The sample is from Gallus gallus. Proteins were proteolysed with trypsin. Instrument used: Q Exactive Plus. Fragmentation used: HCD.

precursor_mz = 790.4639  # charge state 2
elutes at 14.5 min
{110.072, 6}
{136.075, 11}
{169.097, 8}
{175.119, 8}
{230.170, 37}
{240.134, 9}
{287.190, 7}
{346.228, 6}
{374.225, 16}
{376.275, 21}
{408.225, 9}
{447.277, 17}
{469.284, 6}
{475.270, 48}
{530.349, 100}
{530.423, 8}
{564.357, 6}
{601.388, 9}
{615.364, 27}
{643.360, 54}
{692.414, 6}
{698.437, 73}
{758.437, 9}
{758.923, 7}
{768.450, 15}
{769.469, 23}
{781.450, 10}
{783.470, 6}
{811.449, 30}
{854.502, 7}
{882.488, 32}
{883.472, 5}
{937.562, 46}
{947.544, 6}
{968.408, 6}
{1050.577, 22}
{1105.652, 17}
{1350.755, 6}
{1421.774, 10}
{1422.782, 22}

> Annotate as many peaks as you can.
y1 = 376.275, y3 = 530.349, y4 = 601.388, y5 = 698.437, y6 = 769.469, y8 = 937.562, y8²⁺ = 469.284, y10 = 1105.652, b1 = 287.190, b2 = 374.225, b3 = 475.270, b5 = 643.360, b7 = 811.449, b8 = 882.488, b10 = 1050.577, a2 = 346.228, a3 = 447.277, a5 = 615.364, parent-H2O²⁺ = 781.450, internal PA = 169.097, internal APA = 240.134, internal PAPAA = 408.225, intact tag = 230.170

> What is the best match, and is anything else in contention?
[TMT6plex]-GSTPAPAAPAPGK[TMT6plex] [very strong]

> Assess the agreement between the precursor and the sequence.
The calculated m/z comes out at 790.4640, for an error of -0.2 ppm.

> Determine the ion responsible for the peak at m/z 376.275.
Ion y1 is the peak at m/z 376.275: the last residue (K), charge 1+.

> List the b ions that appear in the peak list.
b1, b2, b3, b5, b7, b8 and b10.